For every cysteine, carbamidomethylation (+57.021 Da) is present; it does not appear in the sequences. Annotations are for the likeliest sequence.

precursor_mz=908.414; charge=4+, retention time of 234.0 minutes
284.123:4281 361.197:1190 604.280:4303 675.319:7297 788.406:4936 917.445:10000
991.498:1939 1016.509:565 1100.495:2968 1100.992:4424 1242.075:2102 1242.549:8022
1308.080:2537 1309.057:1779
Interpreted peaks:
361.197 → y2
604.280 → y4
675.319 → y5
788.406 → y6
917.445 → y7
1016.509 → y8
1100.992 → b18++
1242.549 → b21++
1308.080 → b22++
284.123 → int. PAD
Putative peptide: AIYWN(deam)DDDKGTTYREEEIPADMVELANEWR (prob. 55%); AIYWNDDDKGTTYREEEIPADMVELANEWR via the M+1 peak (prob. 5%); none of these (prob. 40%)
The 1 Da shift has two readings: isotope or deamidation.
Observed mass: 3629.627 Da

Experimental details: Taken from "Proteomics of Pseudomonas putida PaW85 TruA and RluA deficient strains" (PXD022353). Species of origin: Pseudomonas putida KT2440. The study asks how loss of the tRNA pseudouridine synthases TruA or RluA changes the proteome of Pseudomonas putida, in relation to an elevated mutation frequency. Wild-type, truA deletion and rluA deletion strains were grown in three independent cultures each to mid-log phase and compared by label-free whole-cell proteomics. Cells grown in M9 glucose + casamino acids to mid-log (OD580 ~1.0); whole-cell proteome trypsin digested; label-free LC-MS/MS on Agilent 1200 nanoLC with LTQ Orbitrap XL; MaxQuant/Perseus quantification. Conditions of this sample: strain: PaW85 (KT2440 isogenic); material: whole cells; genotype: truA deletion; medium: M9 glucose + casamino acids; time: mid-log phase. Peptides were generated by digestion with trypsin. The peptides were measured on LTQ Orbitrap XL.